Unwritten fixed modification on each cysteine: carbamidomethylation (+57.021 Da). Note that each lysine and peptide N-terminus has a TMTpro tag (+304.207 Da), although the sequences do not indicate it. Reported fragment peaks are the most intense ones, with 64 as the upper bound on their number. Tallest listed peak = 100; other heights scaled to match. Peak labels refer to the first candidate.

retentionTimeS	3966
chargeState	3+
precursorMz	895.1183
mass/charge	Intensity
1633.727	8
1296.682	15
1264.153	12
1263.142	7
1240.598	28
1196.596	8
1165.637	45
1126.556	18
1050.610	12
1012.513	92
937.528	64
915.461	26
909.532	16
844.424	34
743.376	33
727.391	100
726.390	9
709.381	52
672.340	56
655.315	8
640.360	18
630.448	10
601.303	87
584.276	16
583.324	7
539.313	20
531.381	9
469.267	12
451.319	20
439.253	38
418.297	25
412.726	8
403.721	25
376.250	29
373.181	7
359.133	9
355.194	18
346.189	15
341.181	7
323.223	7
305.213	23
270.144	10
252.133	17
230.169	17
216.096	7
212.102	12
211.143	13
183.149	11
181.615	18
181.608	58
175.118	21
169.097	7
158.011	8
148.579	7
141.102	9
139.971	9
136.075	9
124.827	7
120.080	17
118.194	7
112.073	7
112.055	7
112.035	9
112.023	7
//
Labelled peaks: y(1) +R = 175.118, y(5) = 601.303, y(6) +A = 672.340, y(7) +A = 743.376, y(8) +T = 844.424, y(9) +A = 915.461, y(10) +P = 1012.513, y(11) +N = 1126.556, y(12) +N = 1240.598, y(15) +DMF = 1633.727, b(1) +A = 376.250, b(2) +Y = 539.313, b(3) +T = 640.360, b(4) +S = 727.391, b(6) +PL = 937.528, b(7) +I = 1050.610, b(8) +D = 1165.637, b(9) +M = 1296.682, y(3)-NH3 = 373.181, y(5)-NH3 = 584.276, y(6)-NH3 = 655.315, b(4)-H2O = 709.381, a(6) = 909.532, int PA-CO = 141.102, int PA = 169.097, int PL-CO = 183.149, int PL = 211.143, int NP = 212.102, int SQ = 216.096, int PAT-H2O = 252.133, int PAT = 270.144, int PATA = 341.181, int PLID = 439.253, imm(F) = 120.080, imm(Y) = 136.075, cleaved tag = 305.213
Suggested sequence: AYTSPLIDMFNNPATAAPNSQR
Assignment confidence: 99%
Alternatives: none in contention
PTMs: only the fixed ones | Molecular formula: C111[13C]7H184N30[15N]2O37S | Calculated mass: 2682.3396 Da | Precursor mass error: -2.4 ppm | Bonds covered: 17 of 21 | Protein's organism: Homo sapiens | Residues whose order the peaks leave open: P5-L6, P18-Q21

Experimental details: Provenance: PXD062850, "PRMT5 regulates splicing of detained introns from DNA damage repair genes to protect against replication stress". Species: Homo sapiens. The sample: material: Merkel cell carcinoma cells. Digestion was done with trypsin. The mass spectrometer used was Orbitrap Eclipse, with HCD as the fragmentation method.